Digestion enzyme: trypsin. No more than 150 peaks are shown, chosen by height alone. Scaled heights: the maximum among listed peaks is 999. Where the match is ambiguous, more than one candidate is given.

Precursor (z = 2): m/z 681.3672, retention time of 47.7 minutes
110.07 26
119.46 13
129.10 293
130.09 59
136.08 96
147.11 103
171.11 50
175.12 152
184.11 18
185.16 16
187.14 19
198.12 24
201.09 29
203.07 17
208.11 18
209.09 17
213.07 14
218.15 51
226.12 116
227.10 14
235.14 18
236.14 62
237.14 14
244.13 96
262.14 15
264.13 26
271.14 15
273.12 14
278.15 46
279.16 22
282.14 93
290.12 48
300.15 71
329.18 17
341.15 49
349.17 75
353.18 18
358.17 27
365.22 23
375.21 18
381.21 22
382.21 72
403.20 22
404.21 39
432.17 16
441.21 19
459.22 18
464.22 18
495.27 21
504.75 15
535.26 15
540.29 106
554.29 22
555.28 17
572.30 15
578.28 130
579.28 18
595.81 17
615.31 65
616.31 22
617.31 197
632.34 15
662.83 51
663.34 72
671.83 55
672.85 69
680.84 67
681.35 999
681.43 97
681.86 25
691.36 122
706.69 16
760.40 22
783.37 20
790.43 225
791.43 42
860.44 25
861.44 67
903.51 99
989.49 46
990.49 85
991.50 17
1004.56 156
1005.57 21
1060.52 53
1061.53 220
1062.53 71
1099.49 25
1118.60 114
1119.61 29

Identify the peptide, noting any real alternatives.
DKNTIVITQSDK
Estimated confidence: 0.99

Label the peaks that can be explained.
m/z 129.10: y1-H2O
m/z 130.09: y1-NH3
m/z 147.11: y1
m/z 226.12: b2-H2O
m/z 227.10: b2-NH3
m/z 244.13: b2
m/z 262.14: y2
m/z 329.18: internal NTI
m/z 341.15: b3-NH3
m/z 349.17: y3
m/z 358.17: b3
m/z 432.17: internal TQSD
m/z 441.21: b4-H2O
m/z 459.22: b4
m/z 554.29: b5-H2O
m/z 555.28: b5-NH3
m/z 572.30: b5
m/z 578.28: y5
m/z 579.28: y5 iso1
m/z 672.85: precursor-NH3++
m/z 691.36: y6
m/z 790.43: y7
m/z 791.43: y7 iso1
m/z 903.51: y8
m/z 1004.56: y9
m/z 1005.57: y9 iso1
m/z 1118.60: y10
m/z 1119.61: y10 iso1

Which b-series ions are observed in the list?
b2, b3, b4 and b5.